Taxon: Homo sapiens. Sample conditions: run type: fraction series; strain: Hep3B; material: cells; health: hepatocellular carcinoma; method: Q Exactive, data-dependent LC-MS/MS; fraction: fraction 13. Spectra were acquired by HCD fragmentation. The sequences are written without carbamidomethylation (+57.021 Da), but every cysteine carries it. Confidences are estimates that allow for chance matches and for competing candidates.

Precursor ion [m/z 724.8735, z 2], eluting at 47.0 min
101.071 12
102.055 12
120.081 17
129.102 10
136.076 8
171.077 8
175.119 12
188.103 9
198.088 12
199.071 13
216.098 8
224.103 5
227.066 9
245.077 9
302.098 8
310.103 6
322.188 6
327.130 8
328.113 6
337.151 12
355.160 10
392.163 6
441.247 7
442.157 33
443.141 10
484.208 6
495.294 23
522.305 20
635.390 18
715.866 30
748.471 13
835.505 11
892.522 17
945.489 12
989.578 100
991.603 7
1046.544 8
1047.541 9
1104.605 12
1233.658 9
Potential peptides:
* QSEDPGSLLSLFR (almost certain, 99%)
Intensity explained: 78%
Bond coverage: 10 of 12
Protein match: Amino acid transporter heavy chain SLC3A2 (SLC3A2, P08195)
Position in protein: 512-524
Precursor neutral mass: 1447.732 Da
Order taken from the database: Q1-S2, S10-L11
Fragment matches: y9 at 989.578 | b4-H2O at 442.157 | precursor-H2O(2+) at 715.866 | y9(2+) at 495.294 | y4 at 522.305 | y5 at 635.390 | imm F at 120.081 | y8 at 892.522 | b2-NH3 at 199.071 | y6 at 748.471 | b2-H2O at 198.088 | imm E at 102.055 | y10 at 1104.605 | y1 at 175.119 | a1 at 101.071 | y7 at 835.505 | b4-NH3 at 443.141 | y11 at 1233.658 | internal ED-H2O at 227.066 | a2 at 188.103 | internal ED at 245.077 | b2 at 216.098 | b3-H2O at 327.130 | b3-NH3 at 328.113 | y2 at 322.188